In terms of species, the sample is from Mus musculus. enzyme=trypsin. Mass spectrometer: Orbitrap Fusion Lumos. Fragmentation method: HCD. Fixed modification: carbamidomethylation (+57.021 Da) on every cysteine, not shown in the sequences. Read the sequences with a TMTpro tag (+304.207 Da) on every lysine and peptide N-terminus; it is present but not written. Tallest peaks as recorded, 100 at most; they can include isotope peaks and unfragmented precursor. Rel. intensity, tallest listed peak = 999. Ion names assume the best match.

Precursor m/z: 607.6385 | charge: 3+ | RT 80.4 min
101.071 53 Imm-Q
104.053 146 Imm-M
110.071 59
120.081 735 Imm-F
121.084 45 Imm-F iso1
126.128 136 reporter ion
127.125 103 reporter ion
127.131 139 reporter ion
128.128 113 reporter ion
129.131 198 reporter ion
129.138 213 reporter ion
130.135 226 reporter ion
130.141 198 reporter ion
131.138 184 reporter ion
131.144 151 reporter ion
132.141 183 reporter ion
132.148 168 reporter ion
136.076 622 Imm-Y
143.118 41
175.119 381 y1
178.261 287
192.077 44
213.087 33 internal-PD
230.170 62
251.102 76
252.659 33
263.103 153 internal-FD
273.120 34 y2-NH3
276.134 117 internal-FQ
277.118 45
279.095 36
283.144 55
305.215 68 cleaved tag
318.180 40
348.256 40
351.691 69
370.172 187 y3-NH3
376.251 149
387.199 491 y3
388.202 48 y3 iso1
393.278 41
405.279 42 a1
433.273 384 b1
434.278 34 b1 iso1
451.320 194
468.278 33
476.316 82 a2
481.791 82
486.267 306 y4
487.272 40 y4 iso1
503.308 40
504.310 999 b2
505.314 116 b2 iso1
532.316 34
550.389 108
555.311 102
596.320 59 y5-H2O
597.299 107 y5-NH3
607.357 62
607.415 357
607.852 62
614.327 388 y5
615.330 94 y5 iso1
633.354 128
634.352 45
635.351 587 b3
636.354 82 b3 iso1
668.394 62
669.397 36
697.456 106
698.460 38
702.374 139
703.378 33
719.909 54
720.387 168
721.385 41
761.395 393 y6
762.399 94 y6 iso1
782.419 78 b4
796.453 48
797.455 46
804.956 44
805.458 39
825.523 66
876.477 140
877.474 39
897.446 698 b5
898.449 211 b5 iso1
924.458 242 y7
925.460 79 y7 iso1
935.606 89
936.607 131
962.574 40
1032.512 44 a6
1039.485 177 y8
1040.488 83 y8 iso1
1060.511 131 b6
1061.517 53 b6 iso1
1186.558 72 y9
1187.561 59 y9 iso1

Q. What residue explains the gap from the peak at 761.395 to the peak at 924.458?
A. The gap is 163.063, which matches tyrosine (Y), residue mass 163.063.

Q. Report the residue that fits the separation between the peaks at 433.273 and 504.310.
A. The match is alanine (A): gap 71.037, residue mass 71.037.

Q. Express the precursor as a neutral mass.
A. 1819.894 Da = 3 × (m/z − 1.00728).

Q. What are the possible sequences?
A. QAMFDYFQVPDR
Probability: 99%

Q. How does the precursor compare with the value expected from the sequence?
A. That is an error of +2.7 ppm, since the calculated m/z is 607.6369.

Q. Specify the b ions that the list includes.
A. b1, b2, b3, b4, b5 and b6.